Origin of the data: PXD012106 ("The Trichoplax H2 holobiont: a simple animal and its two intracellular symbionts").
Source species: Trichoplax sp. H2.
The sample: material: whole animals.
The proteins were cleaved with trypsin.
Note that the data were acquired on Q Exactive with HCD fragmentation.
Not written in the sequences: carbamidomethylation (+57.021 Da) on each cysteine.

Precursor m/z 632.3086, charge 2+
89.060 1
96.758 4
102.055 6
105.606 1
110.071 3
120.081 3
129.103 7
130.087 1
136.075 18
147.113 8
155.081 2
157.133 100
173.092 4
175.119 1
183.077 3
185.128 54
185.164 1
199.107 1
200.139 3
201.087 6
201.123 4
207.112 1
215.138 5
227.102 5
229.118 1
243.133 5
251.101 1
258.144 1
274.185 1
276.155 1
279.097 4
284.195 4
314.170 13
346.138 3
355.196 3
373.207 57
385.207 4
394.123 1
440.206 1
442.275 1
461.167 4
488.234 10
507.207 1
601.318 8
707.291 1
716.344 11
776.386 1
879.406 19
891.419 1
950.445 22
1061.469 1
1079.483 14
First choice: ALEAYDLDPEK
How sure: 99%
Alternative assignments: none in contention
Modifications: none | Matched intensity: 91% | Cleavages seen: 9 of 10 | Stretches of unproven order: A1-L2
Fragment annotation:
* 147.11 = y1 +K
* 276.16 = y2 +E
* 373.21 = y3 +P
* 488.23 = y4 +D
* 601.32 = y5 +L
* 716.34 = y6 +D
* 879.41 = y7 +Y
* 440.21 = y7++
* 950.45 = y8 +A
* 1079.48 = y9 +E
* 185.13 = b2 +AL
* 314.17 = b3 +E
* 385.21 = b4 +A
* 776.39 = b7 +YDL
* 129.10 = y1-H2O
* 130.09 = y1-NH3
* 258.14 = y2-H2O
* 355.20 = y3-H2O
* 1061.47 = y9-H2O
* 157.13 = a2
* 173.09 = int(EA-CO)
* 183.08 = int(EA-H2O)
* 199.11 = int(PE-CO)
* 201.09 = int(EA)
* 201.12 = int(DL-CO)
* 215.14 = int(LE-CO)
* 227.10 = int(PE)
* 229.12 = int(DL)
* 243.13 = int(LE)
* 251.10 = int(YD-CO)
* 279.10 = int(YD)
* 507.21 = int(YDLD)
* 102.06 = Imm-E
* 136.08 = Imm-Y